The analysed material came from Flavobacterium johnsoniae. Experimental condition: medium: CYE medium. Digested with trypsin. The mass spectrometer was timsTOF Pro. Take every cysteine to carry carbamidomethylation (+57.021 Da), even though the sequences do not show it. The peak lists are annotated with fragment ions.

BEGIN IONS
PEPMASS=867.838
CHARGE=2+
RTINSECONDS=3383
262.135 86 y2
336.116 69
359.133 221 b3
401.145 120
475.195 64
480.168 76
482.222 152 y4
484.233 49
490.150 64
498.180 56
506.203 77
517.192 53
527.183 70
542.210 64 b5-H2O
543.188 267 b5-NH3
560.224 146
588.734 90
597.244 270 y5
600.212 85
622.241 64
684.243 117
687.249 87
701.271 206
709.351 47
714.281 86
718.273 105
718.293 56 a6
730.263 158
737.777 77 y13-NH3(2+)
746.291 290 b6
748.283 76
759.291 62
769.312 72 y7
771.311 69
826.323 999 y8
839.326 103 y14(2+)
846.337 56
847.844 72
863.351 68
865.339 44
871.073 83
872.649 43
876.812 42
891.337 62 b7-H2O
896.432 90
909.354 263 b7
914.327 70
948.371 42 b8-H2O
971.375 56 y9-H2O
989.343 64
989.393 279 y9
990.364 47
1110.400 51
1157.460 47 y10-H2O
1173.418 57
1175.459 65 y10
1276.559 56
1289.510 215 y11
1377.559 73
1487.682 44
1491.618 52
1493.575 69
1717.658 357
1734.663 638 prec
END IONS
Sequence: GWDSNWYGGN[+0.9840]DYGDK
Confidence in the match: almost certain
Modifications: deamidation on N10
Bond coverage: 10 of 14
From protein: Small ribosomal subunit protein uS3 (rpsC, A5FMZ4)
Observed mass: 1733.661 Da
Residues whose order the peaks leave open: W2-D3, G9-N10, Y12-G13, D14-K15